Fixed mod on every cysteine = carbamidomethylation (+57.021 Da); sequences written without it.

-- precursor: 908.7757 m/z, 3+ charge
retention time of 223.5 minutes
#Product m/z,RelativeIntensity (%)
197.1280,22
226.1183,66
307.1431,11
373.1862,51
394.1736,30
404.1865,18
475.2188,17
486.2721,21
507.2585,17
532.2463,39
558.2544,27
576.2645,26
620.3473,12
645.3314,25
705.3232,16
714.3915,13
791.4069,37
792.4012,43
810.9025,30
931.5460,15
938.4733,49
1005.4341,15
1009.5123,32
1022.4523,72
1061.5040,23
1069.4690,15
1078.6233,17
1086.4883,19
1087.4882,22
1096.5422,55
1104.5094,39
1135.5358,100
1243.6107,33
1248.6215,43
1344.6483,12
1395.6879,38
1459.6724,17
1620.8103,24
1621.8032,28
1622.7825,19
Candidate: (+43.01)-GATGCGKTTQVPQFILDDFIQNDR
Conf.: 90%
Mods: carbamylation on the N-terminus
Theoretical neutral mass: 2723.2973 Da
Protein: ATP-dependent RNA helicase A (DHX9, Q08211)
Protein positions: 411-434
Protein's organism: Homo sapiens
Measured neutral mass: 2723.305 Da
Residues whose order the peaks leave open: G1-Q10, P12-Q13, N22-R24
Ions assigned: 1135.5358 (y9), 1022.4523 (y8), 226.1183 (int(PQ)), 373.1862 (int(PQF)), 792.4012 (y6), 1248.6215 (y10), 532.2463 (y4), 1104.5094 (b11), 1395.6879 (y11), 810.9025 (y13^2), 1621.8032 (y13 iso1), 645.3314 (y5), 1620.8103 (y13), 1087.4882 (b11-NH3), 197.1280 (int(VP)), 486.2721 (int(PQFI)), 1086.4883 (b11-H2O), 404.1865 (y3), 1459.6724 (b14-NH3), 1005.4341 (b10)

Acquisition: Material from Homo sapiens was analysed. Sample details: strain: LoVo. Digestion protease: trypsin. Acquired with HCD fragmentation.